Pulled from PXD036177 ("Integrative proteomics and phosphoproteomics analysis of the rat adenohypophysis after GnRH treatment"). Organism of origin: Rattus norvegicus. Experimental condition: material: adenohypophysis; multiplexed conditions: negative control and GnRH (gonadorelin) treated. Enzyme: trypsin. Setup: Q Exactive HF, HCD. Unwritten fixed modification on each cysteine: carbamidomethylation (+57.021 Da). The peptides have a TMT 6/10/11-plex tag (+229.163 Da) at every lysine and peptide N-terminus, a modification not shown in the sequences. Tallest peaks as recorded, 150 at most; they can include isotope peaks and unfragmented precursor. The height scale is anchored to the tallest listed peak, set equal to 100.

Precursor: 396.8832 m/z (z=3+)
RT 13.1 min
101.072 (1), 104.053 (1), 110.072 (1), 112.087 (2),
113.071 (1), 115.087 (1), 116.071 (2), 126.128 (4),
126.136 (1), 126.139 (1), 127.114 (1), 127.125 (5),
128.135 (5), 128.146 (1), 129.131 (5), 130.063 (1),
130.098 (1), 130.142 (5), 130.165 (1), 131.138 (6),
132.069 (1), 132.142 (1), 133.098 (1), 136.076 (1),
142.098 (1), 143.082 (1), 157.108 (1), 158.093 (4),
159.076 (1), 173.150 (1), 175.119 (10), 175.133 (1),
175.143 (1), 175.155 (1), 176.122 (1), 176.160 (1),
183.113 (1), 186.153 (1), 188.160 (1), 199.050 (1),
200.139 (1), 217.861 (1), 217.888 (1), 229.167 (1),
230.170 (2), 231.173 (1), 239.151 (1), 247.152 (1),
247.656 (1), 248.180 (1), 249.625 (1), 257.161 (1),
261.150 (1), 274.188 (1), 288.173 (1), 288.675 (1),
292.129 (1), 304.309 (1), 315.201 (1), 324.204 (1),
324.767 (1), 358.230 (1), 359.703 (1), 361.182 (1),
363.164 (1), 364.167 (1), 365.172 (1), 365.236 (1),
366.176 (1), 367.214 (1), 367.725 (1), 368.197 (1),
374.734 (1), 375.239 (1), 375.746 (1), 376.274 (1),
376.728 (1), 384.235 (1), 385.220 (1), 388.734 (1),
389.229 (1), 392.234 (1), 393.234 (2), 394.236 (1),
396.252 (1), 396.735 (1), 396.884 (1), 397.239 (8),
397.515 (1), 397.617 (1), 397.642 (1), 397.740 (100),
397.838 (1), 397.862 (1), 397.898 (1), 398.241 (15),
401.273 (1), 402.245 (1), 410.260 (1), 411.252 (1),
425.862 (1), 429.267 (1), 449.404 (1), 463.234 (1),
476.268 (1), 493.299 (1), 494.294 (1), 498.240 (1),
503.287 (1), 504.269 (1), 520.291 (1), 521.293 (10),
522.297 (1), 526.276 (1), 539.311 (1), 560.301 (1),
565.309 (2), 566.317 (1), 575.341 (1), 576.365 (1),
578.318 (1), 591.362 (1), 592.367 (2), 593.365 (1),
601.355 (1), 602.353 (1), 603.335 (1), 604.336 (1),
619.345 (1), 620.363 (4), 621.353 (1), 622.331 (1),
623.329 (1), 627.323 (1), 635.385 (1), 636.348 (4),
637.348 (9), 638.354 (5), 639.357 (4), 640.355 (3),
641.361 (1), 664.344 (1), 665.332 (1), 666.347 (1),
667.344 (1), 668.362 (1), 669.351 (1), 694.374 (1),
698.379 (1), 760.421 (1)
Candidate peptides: {"QYGIHADR": 0.95}
Modifications: only the fixed ones; Calculated monoisotopic mass: 1187.6250 Da; Intensity explained: 25%; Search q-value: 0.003; Precursor neutral mass: 1187.628 Da
Fragment ions: 101.072: Q immonium, 110.072: H immonium, 112.087: R-NH3 immonium, 126.128: reporter, 126.136: reporter, 127.125: reporter, 128.135: reporter, 129.131: reporter, 130.142: reporter, 131.138: reporter, 132.142: reporter isotope, 136.076: Y immonium, 157.108: y1-H2O, 158.093: y1-NH3, 175.119: y1, 230.170: tag ion, 231.173: tag ion isotope, 249.625: y4 2+, 358.230: b1, 361.182: y3, 396.884: precursor 3+, 493.299: a2, 498.240: y4, 503.287: b2-H2O, 504.269: b2-NH3, 521.293: b2, 522.297: b2 isotope, 560.301: b3-H2O, 578.318: b3